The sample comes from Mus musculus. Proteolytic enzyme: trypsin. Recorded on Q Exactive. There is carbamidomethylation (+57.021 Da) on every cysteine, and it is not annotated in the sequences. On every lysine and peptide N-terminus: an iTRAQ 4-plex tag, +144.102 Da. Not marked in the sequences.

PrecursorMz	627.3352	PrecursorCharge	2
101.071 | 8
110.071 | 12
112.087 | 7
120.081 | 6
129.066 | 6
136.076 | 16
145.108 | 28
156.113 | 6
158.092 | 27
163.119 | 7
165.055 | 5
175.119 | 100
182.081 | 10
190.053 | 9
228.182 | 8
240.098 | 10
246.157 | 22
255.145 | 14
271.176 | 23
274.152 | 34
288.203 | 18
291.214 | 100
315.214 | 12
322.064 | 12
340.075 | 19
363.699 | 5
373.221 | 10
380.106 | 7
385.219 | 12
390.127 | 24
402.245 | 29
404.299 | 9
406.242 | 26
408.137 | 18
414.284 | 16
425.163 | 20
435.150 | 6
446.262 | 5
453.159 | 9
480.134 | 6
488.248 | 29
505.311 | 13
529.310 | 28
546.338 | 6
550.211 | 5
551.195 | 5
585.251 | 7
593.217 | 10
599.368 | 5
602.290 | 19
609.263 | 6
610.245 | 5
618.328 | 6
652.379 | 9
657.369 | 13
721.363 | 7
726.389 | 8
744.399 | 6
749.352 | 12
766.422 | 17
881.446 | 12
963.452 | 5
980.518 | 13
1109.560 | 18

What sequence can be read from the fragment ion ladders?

The precursor, m/z 627.3352 with charge state 2+, has neutral mass 1252.656 Da.

y series, read from the C-terminus, starting from water plus a proton (19.018):
y1 291.214: +272.196 = K(+144.10)
y2 406.242: +115.028 = D
y3 505.311: +99.069 = V
y4 652.379: +147.068 = F
y5 766.422: +114.043 = N
y6 881.446: +115.024 = D
y7 980.518: +99.072 = V
How far from the last y ion to MH+? 273.15 = E with the terminal +144.10

In the b series, reading runs from the N-terminus and begins at a proton (1.007):
b1 274.152: +273.145 = E with the terminal +144.10
b2 373.221: +99.069 = V
b3 488.248: +115.027 = D
b4 602.290: +114.042 = N
b5 749.352: +147.062 = F
b7 963.452: +214.100 = maybe D + V; order not shown
From the last b ion to the whole peptide (MH+, less water): 272.20 = K(+144.10)

It matches EVDNFVDK, which is 1252.654 Da by calculation.

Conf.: near certain, 99%
Peak assignments:
ion	m/z
y1	291.214
b1	274.152
b3	488.248
intact tag	145.108
y2	406.242
a1	246.157
b4	602.290
y5	766.422
y3	505.311
y7	980.518
y6	881.446
b5	749.352
b2	373.221
y4	652.379
a5	721.363
prec-H2O(2+)	618.328
imm(F)	120.081
b7	963.452